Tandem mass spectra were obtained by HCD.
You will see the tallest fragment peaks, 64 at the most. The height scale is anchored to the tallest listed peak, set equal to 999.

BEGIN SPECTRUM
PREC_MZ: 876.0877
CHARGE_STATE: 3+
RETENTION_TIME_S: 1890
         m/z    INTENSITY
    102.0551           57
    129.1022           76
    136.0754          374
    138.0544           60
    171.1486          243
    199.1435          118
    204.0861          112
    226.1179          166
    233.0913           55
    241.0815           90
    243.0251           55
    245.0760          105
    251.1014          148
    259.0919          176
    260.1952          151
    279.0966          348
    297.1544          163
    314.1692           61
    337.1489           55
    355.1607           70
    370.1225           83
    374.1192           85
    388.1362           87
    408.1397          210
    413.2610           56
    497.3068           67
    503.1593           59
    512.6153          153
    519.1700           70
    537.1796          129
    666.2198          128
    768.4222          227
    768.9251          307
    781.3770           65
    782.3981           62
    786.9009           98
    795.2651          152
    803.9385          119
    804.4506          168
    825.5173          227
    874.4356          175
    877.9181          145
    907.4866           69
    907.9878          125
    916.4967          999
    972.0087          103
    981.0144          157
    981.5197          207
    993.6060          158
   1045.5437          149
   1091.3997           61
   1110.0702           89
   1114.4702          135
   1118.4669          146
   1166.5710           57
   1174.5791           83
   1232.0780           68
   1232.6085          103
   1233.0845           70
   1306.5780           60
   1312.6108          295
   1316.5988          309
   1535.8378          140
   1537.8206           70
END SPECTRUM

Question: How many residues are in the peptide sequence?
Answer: Length: 23 residues.

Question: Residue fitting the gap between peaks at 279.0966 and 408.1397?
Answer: The match is glutamate (E): gap 129.0431, residue mass 129.0426.

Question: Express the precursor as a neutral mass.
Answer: By the relation M = (m/z − 1.00728) × 3, M is 2625.241 Da.

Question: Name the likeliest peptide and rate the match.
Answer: YDEEEEPQAPQESTPAPPKKDIK
Estimated confidence: near certain

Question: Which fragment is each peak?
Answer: 916.4967 y17++ | 136.0754 Y immonium | 279.0966 b2 | 768.9251 y14++ iso1 | 768.4222 y14++ | 825.5173 y7 | 408.1397 b3 | 981.5197 y18++ iso1 | 259.0919 internal EE | 226.1179 internal PQ | 297.1544 internal PQA | 993.6060 y9 | 981.0144 y18++ | 795.2651 b6 | 260.1952 y2 | 1045.5437 y19++ | 251.1014 a2 | 1535.8378 y14 | 537.1796 b4 | 666.2198 b5 | 907.9878 y17-NH3++ | 803.9385 y15++ | 245.0760 internal DE | 972.0087 y18-H2O++ | 241.0815 internal EE-H2O | 1110.0702 y20++ | 388.1362 internal EEE | 374.1192 internal DEE | 370.1225 internal EEE-H2O | 1174.5791 y21++ | 129.1022 y1-H2O | 355.1607 internal EPQ | 519.1700 b4-H2O | 907.4866 y17-H2O++ | 1232.0780 y22++ | 497.3068 y9++ | 1091.3997 b9 | 503.1593 internal DEEE | 102.0551 E immonium | 413.2610 y7++ | 337.1489 internal EPQ-H2O

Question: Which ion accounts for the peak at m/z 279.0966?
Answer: The ion observed at m/z 279.0966 is b2. It represents the first 2 residues (YD), charge 1+.

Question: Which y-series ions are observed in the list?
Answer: y2, y7, y9, y14, y15, y17, y18, y19, y20, y21 and y22.

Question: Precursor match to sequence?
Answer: -1.3 ppm, based on a calculated m/z of 876.0888.

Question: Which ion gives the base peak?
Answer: m/z 916.4967 = y17++; the last 17 residues (PQAPQESTPAPPKKDIK), charge 2+.